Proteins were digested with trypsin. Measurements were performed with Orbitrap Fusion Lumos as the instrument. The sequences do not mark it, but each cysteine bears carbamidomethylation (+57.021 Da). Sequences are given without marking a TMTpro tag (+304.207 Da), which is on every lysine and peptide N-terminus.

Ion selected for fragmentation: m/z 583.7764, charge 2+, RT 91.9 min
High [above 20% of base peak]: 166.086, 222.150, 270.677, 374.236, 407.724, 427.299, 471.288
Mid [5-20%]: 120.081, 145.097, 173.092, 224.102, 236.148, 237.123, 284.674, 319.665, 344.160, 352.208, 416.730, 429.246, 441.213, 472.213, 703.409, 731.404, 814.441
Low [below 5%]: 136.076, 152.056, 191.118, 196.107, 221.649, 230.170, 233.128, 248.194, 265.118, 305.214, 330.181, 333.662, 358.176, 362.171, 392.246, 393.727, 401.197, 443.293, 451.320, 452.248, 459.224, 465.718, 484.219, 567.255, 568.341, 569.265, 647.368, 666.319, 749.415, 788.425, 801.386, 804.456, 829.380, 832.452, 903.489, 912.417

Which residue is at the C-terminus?
That is phenylalanine (F).

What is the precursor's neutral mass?
1165.538 Da [(m/z − 1.00728) × 2].

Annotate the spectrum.
166.086: y1
237.123: y2
472.213: b1
569.265: b2
666.319: b3
829.380: b4
471.288: b2-98
568.341: b3-98
731.404: b4-98
832.452: b5-98
912.417: b5-18
903.489: b6-98
801.386: a4
344.160: int PYT-18
358.176: int PPY
362.171: int PYT
459.224: int PPYT
120.081: immonium F
136.076: immonium Y
305.214: cleaved tag

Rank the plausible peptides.
1) S(+79.97)PPYTAF, high